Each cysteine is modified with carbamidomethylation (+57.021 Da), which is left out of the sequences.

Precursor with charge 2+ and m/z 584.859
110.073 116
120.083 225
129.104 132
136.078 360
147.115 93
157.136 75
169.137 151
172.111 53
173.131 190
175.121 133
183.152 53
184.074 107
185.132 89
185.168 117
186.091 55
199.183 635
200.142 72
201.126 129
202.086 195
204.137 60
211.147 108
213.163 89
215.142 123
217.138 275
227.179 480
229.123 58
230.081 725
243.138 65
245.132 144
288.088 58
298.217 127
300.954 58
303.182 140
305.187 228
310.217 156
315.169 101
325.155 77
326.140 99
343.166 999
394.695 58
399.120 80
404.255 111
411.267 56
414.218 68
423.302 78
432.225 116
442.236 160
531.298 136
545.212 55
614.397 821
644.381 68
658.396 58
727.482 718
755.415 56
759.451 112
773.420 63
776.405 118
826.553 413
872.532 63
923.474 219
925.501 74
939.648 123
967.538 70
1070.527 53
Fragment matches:
| m/z | ion |
|---|---|
| 147.115 | y1 +K |
| 204.137 | y2 +G |
| 305.187 | y3 +T |
| 404.255 | y4 +V |
| 614.397 | y6 +PL |
| 727.482 | y7 +L |
| 826.553 | y8 +V |
| 230.081 | b2 +ND |
| 343.166 | b3 +L |
| 442.236 | b4 +V |
| 129.104 | y1-H2O |
| 325.155 | b3-H2O |
| 326.140 | b3-NH3 |
| 202.086 | a2 |
| 315.169 | a3 |
| 173.131 | int. VT-CO |
| 183.152 | int. LP-CO |
| 185.168 | int. LV-CO |
| 201.126 | int. VT |
| 211.147 | int. LP |
| 213.163 | int. LV |
| 229.123 | int. DL |
| 310.217 | int. VLP |
| 411.267 | int. PLVT |
| 423.302 | int. LVLP |
Sequence: NDLVLPLVTGK
Certainty: 99%
Chemical formula: C53H93N13O16
Share of listed intensity explained: 54%
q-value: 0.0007
Residues whose order the peaks leave open: N1-D2, P6-L7

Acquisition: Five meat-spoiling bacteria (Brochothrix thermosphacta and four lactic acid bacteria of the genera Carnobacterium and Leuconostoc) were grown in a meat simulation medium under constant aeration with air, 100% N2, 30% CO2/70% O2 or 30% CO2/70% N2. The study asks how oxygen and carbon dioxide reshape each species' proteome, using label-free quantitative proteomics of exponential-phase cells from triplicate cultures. Conditions of this sample: material: bacterial cells; medium: meat simulation medium; time: exponential growth phase. The enzyme used for digestion was trypsin. MS2 spectra: HCD, acquired on Q Exactive HF-X.